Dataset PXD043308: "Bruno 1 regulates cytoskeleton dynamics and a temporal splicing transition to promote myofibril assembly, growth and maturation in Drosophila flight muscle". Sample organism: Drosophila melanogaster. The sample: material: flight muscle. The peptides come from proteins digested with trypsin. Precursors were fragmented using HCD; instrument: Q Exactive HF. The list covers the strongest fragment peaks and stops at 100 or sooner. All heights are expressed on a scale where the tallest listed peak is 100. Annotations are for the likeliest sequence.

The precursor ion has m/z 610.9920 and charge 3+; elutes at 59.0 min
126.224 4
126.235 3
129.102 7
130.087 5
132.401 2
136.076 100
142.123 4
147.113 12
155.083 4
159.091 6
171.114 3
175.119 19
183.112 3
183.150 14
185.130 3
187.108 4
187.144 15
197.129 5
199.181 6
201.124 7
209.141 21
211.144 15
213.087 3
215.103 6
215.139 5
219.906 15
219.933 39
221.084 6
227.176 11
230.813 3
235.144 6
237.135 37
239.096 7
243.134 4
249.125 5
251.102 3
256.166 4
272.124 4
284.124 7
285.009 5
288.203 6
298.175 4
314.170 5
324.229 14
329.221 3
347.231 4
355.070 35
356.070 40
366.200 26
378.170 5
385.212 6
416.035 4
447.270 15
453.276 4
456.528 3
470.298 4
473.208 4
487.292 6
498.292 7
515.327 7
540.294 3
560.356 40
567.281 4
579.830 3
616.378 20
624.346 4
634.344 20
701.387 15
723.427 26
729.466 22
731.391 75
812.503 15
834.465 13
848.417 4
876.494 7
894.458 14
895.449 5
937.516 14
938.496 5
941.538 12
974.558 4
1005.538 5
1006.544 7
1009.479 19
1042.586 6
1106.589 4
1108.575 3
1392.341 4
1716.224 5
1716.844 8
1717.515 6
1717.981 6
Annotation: 147.113 (y1) | 347.231 (y3) | 634.344 (y6) | 731.391 (y7) | 366.200 (y7(2+)) | 894.458 (y8) | 1009.479 (y9) | 237.135 (b2) | 447.270 (b4) | 560.356 (b5) | 723.427 (b6) | 937.516 (b8) | 129.102 (y1-H2O) | 130.087 (y1-NH3) | 329.221 (y3-H2O) | 209.141 (a2) | 155.083 (internal PG) | 183.112 (internal SL-H2O) | 183.150 (internal PI-CO) | 187.108 (internal VD-CO) | 197.129 (internal VP) | 199.181 (internal II-CO) | 201.124 (internal SL) | 211.144 (internal PI) | 215.103 (internal VD) | 227.176 (internal II) | 284.124 (internal PGE) | 324.229 (internal PII) | 487.292 (internal PIIY) | 701.387 (internal PIIYVD) | 136.076 (imm. Y)
Ranking:
#1 HVPIIYVDYPGETSLK, 0.99
Chemical formula: C86H131N19O25
Monoisotopic mass: 1829.9564 Da
Matched intensity: 54%
Bond coverage: 10 of 15
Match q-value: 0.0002